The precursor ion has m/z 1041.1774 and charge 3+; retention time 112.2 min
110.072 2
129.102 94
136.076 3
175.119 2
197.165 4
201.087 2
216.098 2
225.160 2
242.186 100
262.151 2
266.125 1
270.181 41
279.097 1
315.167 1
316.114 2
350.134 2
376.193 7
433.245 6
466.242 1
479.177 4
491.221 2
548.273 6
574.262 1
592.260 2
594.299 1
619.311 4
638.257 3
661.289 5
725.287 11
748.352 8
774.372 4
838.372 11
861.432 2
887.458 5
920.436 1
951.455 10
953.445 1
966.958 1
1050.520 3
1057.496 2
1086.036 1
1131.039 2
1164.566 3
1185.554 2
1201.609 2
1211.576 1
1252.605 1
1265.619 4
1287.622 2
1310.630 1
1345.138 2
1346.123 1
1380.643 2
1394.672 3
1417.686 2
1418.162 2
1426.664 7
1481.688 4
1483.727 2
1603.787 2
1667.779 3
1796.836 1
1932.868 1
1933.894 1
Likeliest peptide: [+57.0215]-VLYDAEISQIHQSVTDTNVILSM[+15.9949]DNSR
ID confidence: fair, 75%
Could also be: something else, speculative, 25%
Identified fragments: imm H = 110.072, a1 = 129.102, imm Y = 136.076, y1 = 175.119, int AE = 201.087, int SQ = 216.098, a2 = 242.186, y2 = 262.151, int HQ = 266.125, b2 = 270.181, int YD = 279.097, int QSV = 315.167, int DAE = 316.114, int YDA = 350.134, y3 = 376.193, b3 = 433.245, int SQIH = 466.242, int YDAE = 479.177, y4 = 491.221, b4 = 548.273, b5 = 619.311, y5 = 638.257, y6-CH4SO = 661.289, y6 = 725.287, b6 = 748.352, y7-CH4SO = 774.372, y7 = 838.372, b7 = 861.432, y8-CH4SO = 887.458, b16-NH3(2+) = 920.436, y8 = 951.455, y17(2+) = 966.958, y9 = 1050.520, b19(2+) = 1086.036, y20(2+) = 1131.039, y10 = 1164.566, y11-CH4SO = 1201.609, y11 = 1265.619, y23(2+) = 1287.622, y24(2+) = 1345.138, y12 = 1380.643, y25-CH4SO(2+) = 1394.672, y13-CH4SO = 1417.686, y25-NH3(2+) = 1418.162, y25(2+) = 1426.664, y13 = 1481.688, y15-CH4SO = 1603.787, y15 = 1667.779

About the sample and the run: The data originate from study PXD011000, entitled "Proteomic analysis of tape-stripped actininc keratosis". The sample was taken from Homo sapiens. Sample conditions: material: skin stratum corneum (tape strip); clinical group: normal skin. Digestion enzyme: trypsin. Mass spectrometer: Q Exactive. Fragmentation method: HCD.